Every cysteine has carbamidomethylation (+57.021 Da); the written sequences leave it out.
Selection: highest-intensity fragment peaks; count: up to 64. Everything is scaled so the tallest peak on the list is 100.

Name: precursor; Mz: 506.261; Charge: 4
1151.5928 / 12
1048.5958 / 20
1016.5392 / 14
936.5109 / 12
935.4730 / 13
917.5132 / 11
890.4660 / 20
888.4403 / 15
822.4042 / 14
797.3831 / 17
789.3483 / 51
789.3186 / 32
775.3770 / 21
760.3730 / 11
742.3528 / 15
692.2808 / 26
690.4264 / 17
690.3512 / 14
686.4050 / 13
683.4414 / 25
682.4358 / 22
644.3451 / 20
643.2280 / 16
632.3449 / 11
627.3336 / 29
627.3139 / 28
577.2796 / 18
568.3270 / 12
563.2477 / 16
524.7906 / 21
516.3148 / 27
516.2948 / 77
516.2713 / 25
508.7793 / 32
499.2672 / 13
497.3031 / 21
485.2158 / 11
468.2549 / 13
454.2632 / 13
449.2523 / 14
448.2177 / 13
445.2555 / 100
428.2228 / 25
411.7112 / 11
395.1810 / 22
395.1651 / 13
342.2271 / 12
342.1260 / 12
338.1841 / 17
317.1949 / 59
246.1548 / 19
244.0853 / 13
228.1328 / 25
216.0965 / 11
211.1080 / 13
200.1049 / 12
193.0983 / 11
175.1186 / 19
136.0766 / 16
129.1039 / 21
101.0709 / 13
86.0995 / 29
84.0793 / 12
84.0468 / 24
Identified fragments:
y1+	175.12
y2+	246.15
y3+	317.19
y4+	445.26
y5+	516.29
y6+	644.35
b2+	228.13
b7+	822.40
b7++	411.71
b8++	468.25
b9+	1048.60
b9++	524.79
b11++	632.34
y4-NH3+	428.22
y5-NH3+	499.27
y6-NH3+	627.31
y7-NH3+	742.35
b2-NH3+	211.11
b9-NH3++	516.27
VHT internal	338.18
immonium L/I	86.10
immonium Q	101.07
Sequence: VQEQVHTLLSQDQAQAAR 99%
Modifications: none
Molecular formula: C84H140N28O30
Calculated monoisotopic mass: 2021.0290 Da
Intensity explained: 44%
Bonds covered: 11 of 17
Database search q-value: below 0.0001
From protein: Cytoskeleton-associated protein 4 (CKAP4, Q07065)
Position in protein: 506-523
Precursor neutral mass: 2021.015 Da

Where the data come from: The sample originates from Homo sapiens. Experimental condition: material: induced pluripotent stem cells; strain: 32R1-P32. Cleavage enzyme: trypsin. The mass spectrometer was TripleTOF 5600.